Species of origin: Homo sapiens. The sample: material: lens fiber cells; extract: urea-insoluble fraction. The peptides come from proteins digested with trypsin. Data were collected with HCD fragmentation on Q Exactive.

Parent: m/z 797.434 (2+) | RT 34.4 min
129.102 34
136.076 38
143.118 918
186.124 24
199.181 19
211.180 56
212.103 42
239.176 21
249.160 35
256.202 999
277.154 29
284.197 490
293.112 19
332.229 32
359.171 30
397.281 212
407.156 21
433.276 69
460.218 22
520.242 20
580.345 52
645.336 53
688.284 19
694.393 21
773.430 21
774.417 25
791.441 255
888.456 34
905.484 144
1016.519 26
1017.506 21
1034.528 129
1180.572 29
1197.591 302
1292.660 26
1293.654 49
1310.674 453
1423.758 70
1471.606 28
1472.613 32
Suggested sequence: [Carbamidomethyl]-IILYENPNFTGKK, fairly confident, 85%
Modifications: carbamidomethylation on the N-terminus | Elemental formula: C74H116N18O21 | Intensity explained: 96% | Cleavages seen: 10 of 12 | Species: Homo sapiens | Precursor neutral mass: 1592.853 Da
Matched peaks:
332.229 → y3
433.276 → y4
580.345 → y5
694.393 → y6
791.441 → y7
905.484 → y8
1034.528 → y9
1197.591 → y10
1310.674 → y11
1423.758 → y12
284.197 → b2
397.281 → b3
129.102 → y1-18
773.430 → y7-18
774.417 → y7-17
888.456 → y8-17
1016.519 → y9-18
1017.506 → y9-17
1180.572 → y10-17
1292.660 → y11-18
1293.654 → y11-17
143.118 → a1
256.202 → a2
186.124 → int GK
212.103 → int NP
249.160 → int LY-28
277.154 → int LY
293.112 → int YE
359.171 → int PNF
407.156 → int YEN
460.218 → int PNFT
520.242 → int LYEN
645.336 → int PNFTGK
136.076 → Y immonium